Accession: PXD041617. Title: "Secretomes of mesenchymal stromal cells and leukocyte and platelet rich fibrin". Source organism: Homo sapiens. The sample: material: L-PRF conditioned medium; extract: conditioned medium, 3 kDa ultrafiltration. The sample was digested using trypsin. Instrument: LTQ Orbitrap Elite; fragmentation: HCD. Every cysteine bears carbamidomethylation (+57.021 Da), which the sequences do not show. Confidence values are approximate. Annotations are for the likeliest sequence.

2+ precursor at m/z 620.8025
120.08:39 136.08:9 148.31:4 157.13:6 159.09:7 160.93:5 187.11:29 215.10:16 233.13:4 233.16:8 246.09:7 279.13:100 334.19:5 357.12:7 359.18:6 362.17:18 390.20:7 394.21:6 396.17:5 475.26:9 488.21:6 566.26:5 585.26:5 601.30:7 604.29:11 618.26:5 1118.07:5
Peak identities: 120.08: imm. F, 136.08: imm. Y, 187.11: a2, 215.10: b2, 246.09: internal MN, 279.13: y2, 359.18: internal MNI, 362.17: b3, 390.20: internal FLE, 475.26: b4, 604.29: b5
ID: DVFLEMNIPY (firm, 98%)
Elemental formula: C58H85N11O17S; Theoretical neutral mass: 1239.5846 Da; Error: +4.7 ppm; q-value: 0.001; Protein match: Complement C5 (C5, P01031); Location: 822-831; Cleavage: one end was not made by the enzyme